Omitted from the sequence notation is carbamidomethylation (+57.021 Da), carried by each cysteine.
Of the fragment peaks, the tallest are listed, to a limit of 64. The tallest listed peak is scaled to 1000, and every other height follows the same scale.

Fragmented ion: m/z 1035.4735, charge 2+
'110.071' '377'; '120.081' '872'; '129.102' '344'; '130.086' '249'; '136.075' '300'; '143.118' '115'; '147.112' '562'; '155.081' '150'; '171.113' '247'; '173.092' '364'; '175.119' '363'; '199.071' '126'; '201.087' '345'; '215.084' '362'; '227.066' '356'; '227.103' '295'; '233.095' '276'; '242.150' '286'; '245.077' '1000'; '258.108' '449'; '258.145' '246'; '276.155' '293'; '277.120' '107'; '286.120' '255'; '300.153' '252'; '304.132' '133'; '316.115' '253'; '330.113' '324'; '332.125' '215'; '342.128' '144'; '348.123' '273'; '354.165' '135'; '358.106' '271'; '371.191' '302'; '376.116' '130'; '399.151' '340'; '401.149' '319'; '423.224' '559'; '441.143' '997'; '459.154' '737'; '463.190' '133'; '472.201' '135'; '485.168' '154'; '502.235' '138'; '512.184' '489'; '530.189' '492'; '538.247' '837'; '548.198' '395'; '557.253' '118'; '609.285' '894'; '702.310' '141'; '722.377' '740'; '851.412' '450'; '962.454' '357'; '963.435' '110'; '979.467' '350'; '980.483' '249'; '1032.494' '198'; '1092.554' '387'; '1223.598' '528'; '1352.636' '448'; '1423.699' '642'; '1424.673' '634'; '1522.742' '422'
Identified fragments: 120.081 (F immonium), 129.102 (y1-H2O), 130.086 (y1-NH3), 143.118 (AV-CO internal), 147.112 (y1), 155.081 (TA-H2O internal), 171.113 (AV internal), 173.092 (TA internal), 201.087 (AE internal), 215.084 (MT-H2O internal), 227.066 (b2-H2O), 233.095 (MT internal), 242.150 (IQ internal), 245.077 (b2), 258.108 (QE internal), 258.145 (y2-H2O), 276.155 (y2), 277.120 (FE internal), 286.120 (MTA-H2O internal), 300.153 (VAE internal), 304.132 (MTA internal), 332.125 (AEM internal), 348.123 (a3), 358.106 (b3-H2O), 371.191 (IQE internal), 376.116 (b3), 423.224 (y3), 459.154 (b4-H2O), 502.235 (EMIQ internal), 530.189 (b5-H2O), 538.247 (y4), 548.198 (b5), 609.285 (y5), 722.377 (y6), 851.412 (y7), 962.454 (y8-NH3), 979.467 (y8), 1092.554 (y9), 1223.598 (y10), 1352.636 (y11), 1522.742 (y13)
Match: EDMTAVAEMIQELADFEK
ID confidence: 99%
Mods: none | Chemical formula: C88H140N20O33S2 | Error: -0.4 ppm | Share of listed intensity explained: 70% | Cleavages seen: 14 of 17 | Neutral mass: 2068.932 Da | Order not shown by the fragments: E1-D2, T4-A5, V6-A7

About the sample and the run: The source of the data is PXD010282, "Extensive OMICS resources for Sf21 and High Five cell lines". The study covers Spodoptera frugiperda and Trichoplusia ni. The sample: strain: Sf21; material: cells; extract: tryptic peptides, high pH reversed-phase prefractionated; method: MaxQuant Andromeda peak list, HCD FTMS. Proteolysis was carried out with trypsin. The software merged each recognised isotope cluster into one peak at charge 1.